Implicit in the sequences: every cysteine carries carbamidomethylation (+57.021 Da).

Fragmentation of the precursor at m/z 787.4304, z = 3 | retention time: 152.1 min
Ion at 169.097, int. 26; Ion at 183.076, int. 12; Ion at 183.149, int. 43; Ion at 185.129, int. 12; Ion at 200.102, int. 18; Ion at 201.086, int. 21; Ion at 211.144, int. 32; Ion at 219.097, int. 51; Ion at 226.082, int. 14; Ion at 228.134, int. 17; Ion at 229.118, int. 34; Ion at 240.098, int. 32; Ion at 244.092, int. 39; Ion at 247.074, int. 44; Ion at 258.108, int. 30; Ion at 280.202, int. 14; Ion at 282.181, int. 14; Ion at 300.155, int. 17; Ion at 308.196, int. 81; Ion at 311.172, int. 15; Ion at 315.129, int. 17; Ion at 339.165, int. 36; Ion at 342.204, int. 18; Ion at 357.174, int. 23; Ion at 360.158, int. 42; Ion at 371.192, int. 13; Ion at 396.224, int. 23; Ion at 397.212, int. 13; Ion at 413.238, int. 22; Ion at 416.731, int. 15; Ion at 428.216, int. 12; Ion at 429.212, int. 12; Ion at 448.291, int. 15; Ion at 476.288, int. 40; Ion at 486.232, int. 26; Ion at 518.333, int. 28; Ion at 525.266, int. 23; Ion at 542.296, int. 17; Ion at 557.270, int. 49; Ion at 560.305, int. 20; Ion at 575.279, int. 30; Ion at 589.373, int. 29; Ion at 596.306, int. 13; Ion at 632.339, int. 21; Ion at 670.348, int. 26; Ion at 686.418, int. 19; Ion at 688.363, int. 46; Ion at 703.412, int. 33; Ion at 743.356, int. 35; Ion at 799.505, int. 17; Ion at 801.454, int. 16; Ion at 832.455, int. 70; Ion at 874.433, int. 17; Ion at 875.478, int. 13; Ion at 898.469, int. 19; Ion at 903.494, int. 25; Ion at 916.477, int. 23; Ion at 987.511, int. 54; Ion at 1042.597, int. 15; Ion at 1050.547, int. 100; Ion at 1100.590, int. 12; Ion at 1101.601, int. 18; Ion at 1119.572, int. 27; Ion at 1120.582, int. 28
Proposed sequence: EQVFALLDALPLPPLPALNEAE
Conf.: very high
Other contenders: none found
Elemental formula: C110H174N24O33
Share of listed intensity explained: 55%
Bonds covered: 11 of 21
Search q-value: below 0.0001
Protein match: PaaX domain protein (SPO0734, Q5LVG8)
Location: 245-266
Species: Ruegeria pomeroyi
Measured neutral mass: 2359.269 Da
Order not fixed by the main ion series: E1-Q2, F4-A5, P11-L12, P13-L15, P16-E20, A21-E22
Fragment matches: 201.086: y2-H2O, 219.097: y2, 240.098: b2-H2O, 258.108: b2, 282.181: ALP internal, 300.155: LDA internal, 308.196: PLP internal, 315.129: NEA internal, 339.165: b3-H2O, 357.174: b3, 396.224: PALN internal, 413.238: ALLD internal, 428.216: ALNE internal, 476.288: PPLPA internal, 486.232: b4-H2O, 518.333: PLPPL internal, 525.266: PALNE internal, 557.270: b5-H2O, 575.279: b5, 589.373: PPLPAL internal, 596.306: PALNEA internal, 670.348: b6-H2O, 688.363: b6, 743.356: y7, 801.454: b7, 898.469: b8-H2O, 916.477: b8, 987.511: b9, 1050.547: y10, 1100.590: b10

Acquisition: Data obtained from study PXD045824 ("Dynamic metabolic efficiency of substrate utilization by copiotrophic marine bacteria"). The study covers Alteromonas macleodii and Ruegeria pomeroyi DSS-3. Cleavage enzyme: trypsin. The data come from Orbitrap Fusion.